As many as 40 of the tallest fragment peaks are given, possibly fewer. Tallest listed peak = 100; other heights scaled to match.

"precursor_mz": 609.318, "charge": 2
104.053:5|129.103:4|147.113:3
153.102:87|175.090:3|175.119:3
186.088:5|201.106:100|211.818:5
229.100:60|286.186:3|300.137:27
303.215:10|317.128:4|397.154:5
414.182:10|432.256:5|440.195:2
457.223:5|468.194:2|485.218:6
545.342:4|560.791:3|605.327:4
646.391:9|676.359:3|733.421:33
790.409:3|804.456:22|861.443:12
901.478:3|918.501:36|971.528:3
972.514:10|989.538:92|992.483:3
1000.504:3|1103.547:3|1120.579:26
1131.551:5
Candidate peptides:
#1 PMANASTIERK (0.99)
PTMs: none
Theoretical neutral mass: 1216.6234 Da
Intensity explained: 79%
Bond coverage: 10 of 10
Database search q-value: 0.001
From protein: Large ribosomal subunit protein uL13 (rplM, P70974)
Residues: 5-15
Species: Bacillus subtilis
Cleavage: one end was not made by the enzyme
Order not shown by the fragments: none
Assigned peaks: 147.11 -> y1, 303.22 -> y2, 432.26 -> y3, 545.34 -> y4, 646.39 -> y5, 733.42 -> y6, 804.46 -> y7, 918.50 -> y8, 989.54 -> y9, 1120.58 -> y10, 560.79 -> y10^2, 229.10 -> b2, 300.14 -> b3, 414.18 -> b4, 485.22 -> b5, 129.10 -> y1-H2O, 286.19 -> y2-NH3, 901.48 -> y8-NH3, 971.53 -> y9-H2O, 972.51 -> y9-NH3, 1103.55 -> y10-NH3, 397.15 -> b4-NH3, 468.19 -> b5-NH3, 201.11 -> a2, 457.22 -> a5, 186.09 -> internal AN, 317.13 -> internal MAN, 104.05 -> imm. M

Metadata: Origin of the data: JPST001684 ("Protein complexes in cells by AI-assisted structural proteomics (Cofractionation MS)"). The specimen is from Bacillus subtilis subsp. subtilis str. 168. Sample details: strain: 168. enzyme=trypsin. The peptides were measured on Q Exactive.